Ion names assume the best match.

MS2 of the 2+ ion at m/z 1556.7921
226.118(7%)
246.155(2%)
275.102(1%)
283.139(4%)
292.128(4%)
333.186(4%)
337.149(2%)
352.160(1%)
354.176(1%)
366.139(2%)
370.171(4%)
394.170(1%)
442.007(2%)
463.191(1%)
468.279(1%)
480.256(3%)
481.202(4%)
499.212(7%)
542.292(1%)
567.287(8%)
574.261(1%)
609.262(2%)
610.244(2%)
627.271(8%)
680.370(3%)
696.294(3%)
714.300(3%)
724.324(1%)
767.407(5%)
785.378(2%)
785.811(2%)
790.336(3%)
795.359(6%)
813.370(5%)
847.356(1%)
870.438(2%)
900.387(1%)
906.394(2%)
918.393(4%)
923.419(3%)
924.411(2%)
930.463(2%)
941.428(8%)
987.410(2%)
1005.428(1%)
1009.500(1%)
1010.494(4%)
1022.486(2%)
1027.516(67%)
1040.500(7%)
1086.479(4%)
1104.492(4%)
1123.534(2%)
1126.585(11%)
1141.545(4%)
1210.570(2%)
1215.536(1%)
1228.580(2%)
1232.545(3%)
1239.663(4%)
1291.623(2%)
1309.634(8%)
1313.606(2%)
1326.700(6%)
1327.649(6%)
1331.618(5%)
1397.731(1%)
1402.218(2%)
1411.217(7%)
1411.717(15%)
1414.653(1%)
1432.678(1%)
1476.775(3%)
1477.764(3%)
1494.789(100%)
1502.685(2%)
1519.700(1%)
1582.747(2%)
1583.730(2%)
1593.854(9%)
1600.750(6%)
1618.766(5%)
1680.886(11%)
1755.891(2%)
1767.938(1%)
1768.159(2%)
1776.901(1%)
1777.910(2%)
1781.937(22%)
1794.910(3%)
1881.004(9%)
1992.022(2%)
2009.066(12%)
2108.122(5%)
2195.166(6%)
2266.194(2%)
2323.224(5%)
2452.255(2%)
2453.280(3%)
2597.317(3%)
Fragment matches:
y2 246.155
y3 333.186
y4 480.256
y5 567.287
y6 680.370
y7 767.407
y8 930.463
y9 1027.516
y10 1126.585
y11 1239.663
y12 1326.700
y13 1397.731
y14 1494.789
y15 1593.854
y16 1680.886
y17 1781.937
y18 1881.004
y19 2009.066
y20 2108.122
y21 2195.166
y22 2266.194
y23 2323.224
y24 2452.255
y28^2 1411.217
b2 292.128
b5 574.261
b7 790.336
b8 847.356
b9 918.393
b10 1005.428
b11 1104.492
b12 1232.545
b13 1331.618
b14 1432.678
b15 1519.700
b16 1618.766
y9-18 1009.500
y9-17 1010.494
y14-18 1476.775
y14-17 1477.764
y19-17 1992.022
y28-18^2 1402.218
b2-17 275.102
b9-18 900.387
b10-18 987.410
b11-18 1086.479
b13-18 1313.606
b14-18 1414.653
b15-17 1502.685
b16-18 1600.750
int(QP) 226.118
int(PQG) 283.139
int(QPQ) 354.176
int(PQGS) 370.171
int(PASLV) 468.279
int(PQGSE) 499.212
y28^2+i 1411.717
Likeliest peptide: YQPQGSEGASVQVTSVPASLVPYSLSFSAR
How sure: 90%
Modified residues: none
Chemical formula: C138H214N36O46
Calculated monoisotopic mass: 3111.5513 Da
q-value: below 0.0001
Measured neutral mass: 3111.570 Da

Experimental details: The sample was obtained from Sparus aurata. Digestion was done with trypsin. MS/MS acquired on Q Exactive.